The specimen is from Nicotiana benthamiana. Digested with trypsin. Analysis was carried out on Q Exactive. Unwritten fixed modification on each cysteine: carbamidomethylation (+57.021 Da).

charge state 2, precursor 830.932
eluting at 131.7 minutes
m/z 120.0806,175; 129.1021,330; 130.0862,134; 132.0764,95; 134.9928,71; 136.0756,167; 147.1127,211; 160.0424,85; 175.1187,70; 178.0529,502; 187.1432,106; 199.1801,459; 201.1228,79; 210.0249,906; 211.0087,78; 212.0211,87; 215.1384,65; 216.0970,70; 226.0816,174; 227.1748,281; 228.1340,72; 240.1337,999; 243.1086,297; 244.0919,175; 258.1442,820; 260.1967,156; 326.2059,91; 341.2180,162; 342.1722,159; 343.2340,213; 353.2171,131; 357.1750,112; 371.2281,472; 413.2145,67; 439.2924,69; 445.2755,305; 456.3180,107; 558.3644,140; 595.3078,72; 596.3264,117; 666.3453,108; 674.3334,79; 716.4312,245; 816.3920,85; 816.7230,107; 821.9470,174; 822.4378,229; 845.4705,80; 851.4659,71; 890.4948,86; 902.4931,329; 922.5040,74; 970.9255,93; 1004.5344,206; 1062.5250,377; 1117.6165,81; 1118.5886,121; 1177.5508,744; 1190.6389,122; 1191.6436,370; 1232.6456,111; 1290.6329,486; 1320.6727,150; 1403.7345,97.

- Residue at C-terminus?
  Lysine (K)

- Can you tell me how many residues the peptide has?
  Residue count: 16.

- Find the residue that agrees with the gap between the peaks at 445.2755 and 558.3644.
  It works out to 113.0889, which fits leucine or isoleucine (L/I) (residue mass 113.0841).

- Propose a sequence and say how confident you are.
  GSLLLDCGEGTLGQLK - 85%; or GSILLDCGEGTLGQLK - 10%

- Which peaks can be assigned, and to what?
  129.10 y1-H2O; 130.09 y1-NH3; 147.11 y1; 187.14 internal-TL-CO; 199.18 internal-LL-CO; 201.12 internal-SL; 215.14 internal-TL; 226.08 internal-GEG-H2O; 227.17 internal-LL; 240.13 b3-H2O; 244.09 internal-GEG; 258.14 b3; 260.20 y2; 343.23 a4; 353.22 b4-H2O; 371.23 b4; 445.28 y4; 558.36 y5; 716.43 y7; 816.39 b8; 845.47 y8; 902.49 y9; 1062.53 y10; 1177.55 y11; 1290.63 y12

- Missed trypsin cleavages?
  Zero.

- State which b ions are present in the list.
  b3, b4 and b8.